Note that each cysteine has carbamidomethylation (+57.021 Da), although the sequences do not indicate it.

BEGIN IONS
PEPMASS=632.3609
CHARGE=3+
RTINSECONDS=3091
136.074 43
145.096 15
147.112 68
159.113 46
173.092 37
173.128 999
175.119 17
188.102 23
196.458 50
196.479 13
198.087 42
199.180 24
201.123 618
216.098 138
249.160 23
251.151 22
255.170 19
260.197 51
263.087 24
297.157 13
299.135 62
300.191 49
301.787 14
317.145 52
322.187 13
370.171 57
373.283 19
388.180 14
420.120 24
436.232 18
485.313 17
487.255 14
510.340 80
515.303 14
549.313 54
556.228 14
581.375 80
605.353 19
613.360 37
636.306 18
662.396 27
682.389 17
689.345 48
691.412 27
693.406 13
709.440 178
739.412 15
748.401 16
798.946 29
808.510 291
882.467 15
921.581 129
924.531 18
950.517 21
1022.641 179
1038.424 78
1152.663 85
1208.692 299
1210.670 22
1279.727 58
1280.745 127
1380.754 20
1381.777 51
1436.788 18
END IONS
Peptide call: SLVTNTAGETIVQAHIIK (confident, 99%)
Molecular formula: C83H143N23O27
Theoretical neutral mass: 1894.0524 Da
Precursor mass error: +4.5 ppm
Intensity explained: 75%
From protein: Altered inheritance of mitochondria protein 21 (SMACR_03393, A0A8S8ZTY2)
Position in protein: 1090-1107
Taxon: Sordaria macrospora
Measured neutral mass: 1894.061 Da
Residues whose order the peaks leave open: S1-L2, T4-T6, G8-E9
Peak identities: {"y(1)": 147.112, "y(2)": 260.197, "y(3)": 373.283, "y(4)": 510.340, "y(5)": 581.375, "y(6)": 709.440, "y(7)": 808.510, "y(8)": 921.581, "y(9)": 1022.641, "y(11)": 1208.692, "y(12)": 1279.727, "b(2)": 201.123, "b(3)": 300.191, "y(13)-NH3^2": 682.389, "y(14)-NH3^2": 739.412, "a(2)": 173.128, "int. TA-CO": 145.096, "int. TA": 173.092, "int. TN-CO": 188.102, "int. TN-H2O": 198.087, "int. TN": 216.098, "int. HI": 251.151, "int. TNT-H2O": 299.135, "int. TNT": 317.145, "int. AHI": 322.187, "int. TNTA": 388.180, "int. VQAH": 436.232}

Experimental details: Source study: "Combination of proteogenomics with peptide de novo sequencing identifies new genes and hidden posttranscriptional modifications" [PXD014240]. The specimen is from Sordaria macrospora. The proteins underwent trypsin digestion.